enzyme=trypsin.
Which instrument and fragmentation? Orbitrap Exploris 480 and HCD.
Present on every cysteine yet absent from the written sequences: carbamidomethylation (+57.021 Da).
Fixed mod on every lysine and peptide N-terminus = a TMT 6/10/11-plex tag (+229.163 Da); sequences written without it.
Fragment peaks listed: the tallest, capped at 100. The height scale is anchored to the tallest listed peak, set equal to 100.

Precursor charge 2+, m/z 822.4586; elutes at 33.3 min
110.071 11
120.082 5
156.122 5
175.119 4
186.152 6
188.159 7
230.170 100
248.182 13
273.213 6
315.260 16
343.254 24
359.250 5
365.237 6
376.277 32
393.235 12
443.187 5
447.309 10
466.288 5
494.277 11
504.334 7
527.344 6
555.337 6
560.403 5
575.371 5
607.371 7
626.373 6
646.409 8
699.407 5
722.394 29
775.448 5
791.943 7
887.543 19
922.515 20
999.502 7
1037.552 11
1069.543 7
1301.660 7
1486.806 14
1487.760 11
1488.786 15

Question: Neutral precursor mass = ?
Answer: 1642.903 Da = 2 × (m/z − 1.00728).

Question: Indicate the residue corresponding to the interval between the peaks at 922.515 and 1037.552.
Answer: Peak-to-peak difference 115.037; matches asparagine (N) with deamidation, residue mass 115.027.

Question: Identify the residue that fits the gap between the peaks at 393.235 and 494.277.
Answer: The gap equals 101.042 and corresponds to threonine (T), which has a residue mass of 101.048.

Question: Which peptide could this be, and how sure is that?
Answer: YTLN[Deamidated]FEAAQK 99%

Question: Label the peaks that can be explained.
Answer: 376.277: y(1), 504.334: y(2), 575.371: y(3), 646.409: y(4), 775.448: y(5), 922.515: y(6), 1037.552: y(7), 393.235: b(1), 494.277: b(2), 607.371: b(3), 722.394: b(4), 1069.543: b(7), 359.250: y(1)-NH3, 365.237: a(1), 466.288: a(2), 120.082: imm. F, 230.170: cleaved tag

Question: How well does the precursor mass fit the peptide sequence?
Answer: The computed m/z is 822.4559; the error is therefore +3.3 ppm.